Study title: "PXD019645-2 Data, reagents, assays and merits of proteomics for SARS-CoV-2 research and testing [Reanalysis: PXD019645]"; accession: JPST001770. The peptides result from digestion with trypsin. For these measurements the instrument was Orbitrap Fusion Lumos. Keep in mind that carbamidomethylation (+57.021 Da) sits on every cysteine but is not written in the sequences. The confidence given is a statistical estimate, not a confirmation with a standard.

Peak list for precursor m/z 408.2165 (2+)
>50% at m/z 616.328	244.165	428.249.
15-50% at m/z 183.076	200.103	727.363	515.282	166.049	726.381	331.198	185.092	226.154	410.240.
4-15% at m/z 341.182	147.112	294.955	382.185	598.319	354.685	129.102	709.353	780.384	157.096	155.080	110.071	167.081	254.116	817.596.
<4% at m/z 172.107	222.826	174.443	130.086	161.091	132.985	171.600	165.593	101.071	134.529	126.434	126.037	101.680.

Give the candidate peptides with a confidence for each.
AQPSTSPK (confidence 95%)

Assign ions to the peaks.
{"101.07": "imm Q", "129.10": "y1-18", "130.09": "y1-17", "147.11": "y1", "157.10": "PS-28 internal", "167.08": "PS-18 internal", "172.11": "a2", "183.08": "b2-17", "185.09": "PS internal", "200.10": "b2", "226.15": "y2-18", "244.17": "y2", "331.20": "y3", "598.32": "y6-18", "616.33": "y6", "726.38": "y7-18", "727.36": "y7-17"}